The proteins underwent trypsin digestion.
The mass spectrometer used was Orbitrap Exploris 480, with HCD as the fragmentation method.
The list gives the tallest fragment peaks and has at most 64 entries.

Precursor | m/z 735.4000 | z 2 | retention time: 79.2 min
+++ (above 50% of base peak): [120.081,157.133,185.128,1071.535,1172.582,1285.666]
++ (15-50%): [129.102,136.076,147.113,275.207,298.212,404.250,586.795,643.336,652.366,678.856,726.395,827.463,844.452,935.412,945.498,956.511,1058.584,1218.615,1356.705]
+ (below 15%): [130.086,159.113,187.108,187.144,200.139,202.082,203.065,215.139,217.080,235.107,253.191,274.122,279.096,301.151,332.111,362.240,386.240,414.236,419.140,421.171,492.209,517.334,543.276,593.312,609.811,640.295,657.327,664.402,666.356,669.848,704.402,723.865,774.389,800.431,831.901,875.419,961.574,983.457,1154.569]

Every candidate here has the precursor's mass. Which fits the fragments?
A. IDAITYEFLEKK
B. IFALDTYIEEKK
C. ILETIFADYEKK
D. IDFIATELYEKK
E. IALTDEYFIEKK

IALTDEYFIEKK (E).

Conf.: very high, 99%
Peak assignments: 185.13 b_2; 120.08 Imm-F; 1172.58 y_9; 157.13 a_2; 1285.67 y_10; 1071.54 y_8; 129.10 y_1-H2O; 136.08 Imm-Y; 678.86 y_11^2; 275.21 y_2; 1356.71 y_11; 827.46 y_6; 956.51 y_7; 147.11 y_1; 726.40 prec-H2O^2; 298.21 b_3; 586.80 y_9^2; 404.25 y_3; 664.40 y_5; 386.24 y_3-H2O; 215.14 LT internal; 517.33 y_4; 414.24 y_6^2; 187.14 LT-CO internal; 217.08 TD internal; 130.09 y_1-NH3; 669.85 y_11-H2O^2; 1154.57 y_9-H2O